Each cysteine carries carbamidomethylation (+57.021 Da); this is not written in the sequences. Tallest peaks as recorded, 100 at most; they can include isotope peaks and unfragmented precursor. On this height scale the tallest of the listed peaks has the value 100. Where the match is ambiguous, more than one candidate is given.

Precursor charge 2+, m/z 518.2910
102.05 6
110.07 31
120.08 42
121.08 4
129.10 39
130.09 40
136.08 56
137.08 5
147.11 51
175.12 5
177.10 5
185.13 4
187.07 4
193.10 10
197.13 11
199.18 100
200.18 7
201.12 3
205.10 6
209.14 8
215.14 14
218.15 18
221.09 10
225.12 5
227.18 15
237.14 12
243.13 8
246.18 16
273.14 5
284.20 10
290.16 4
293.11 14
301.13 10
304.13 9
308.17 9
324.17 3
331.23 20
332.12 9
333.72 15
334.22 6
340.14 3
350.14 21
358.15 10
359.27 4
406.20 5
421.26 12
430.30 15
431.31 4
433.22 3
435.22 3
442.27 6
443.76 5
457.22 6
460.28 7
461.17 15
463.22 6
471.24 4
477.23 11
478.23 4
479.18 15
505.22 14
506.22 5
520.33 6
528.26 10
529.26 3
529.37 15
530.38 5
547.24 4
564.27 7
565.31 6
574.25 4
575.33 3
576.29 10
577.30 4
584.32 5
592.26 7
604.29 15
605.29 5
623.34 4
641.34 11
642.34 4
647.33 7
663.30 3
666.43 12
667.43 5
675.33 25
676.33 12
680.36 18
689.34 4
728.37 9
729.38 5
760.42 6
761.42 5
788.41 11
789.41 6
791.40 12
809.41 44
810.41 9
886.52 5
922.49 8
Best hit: LIEGYELAK 0.99
Mods: none; Calculated monoisotopic mass: 1034.5648 Da; Bond coverage: 8 of 8; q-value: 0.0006; From protein: Probable cytosol aminopeptidase (pepA, Q8RHT8); Organism: Fusobacterium nucleatum; Measured neutral mass: 1034.567 Da
Peak annotations:
| m/z | ion |
|---|---|
| 102.05 | Imm-E |
| 129.10 | y1-H2O |
| 130.09 | y1-NH3 |
| 136.08 | Imm-Y |
| 137.08 | Imm-Y M+1 |
| 147.11 | y1 |
| 199.18 | a2 |
| 200.18 | a2 M+1 |
| 201.12 | y2-NH3 |
| 218.15 | y2 |
| 227.18 | b2 |
| 331.23 | y3 |
| 332.12 | int EGY-H2O |
| 350.14 | int EGY |
| 406.20 | int YEL |
| 442.27 | y4-H2O |
| 460.28 | y4 |
| 463.22 | int IEGY |
| 479.18 | int EGYE |
| 623.34 | y5 |
| 680.36 | y6 |
| 791.40 | y7-H2O |
| 809.41 | y7 |
| 810.41 | y7 M+1 |
| 922.49 | y8 |
Probable co-eluting peptide: FGYHVALVK, 2+, precursor 517.30. Ions: b2 205.10, y2 246.18, y3 359.27, y4 430.30, b4 505.22, y5 529.37, b5 604.29, y6 666.43, b6 675.33, b7 788.41, y8 886.52

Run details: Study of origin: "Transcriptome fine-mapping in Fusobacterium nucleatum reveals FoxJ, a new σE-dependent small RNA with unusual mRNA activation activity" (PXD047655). The sample was obtained from Fusobacterium nucleatum subsp. nucleatum ATCC 23726. Sample conditions: strain: ATCC 23726; material: cells; genome: NZ_CP028109.1. The proteins were cleaved with trypsin. Setup: Orbitrap Fusion, HCD.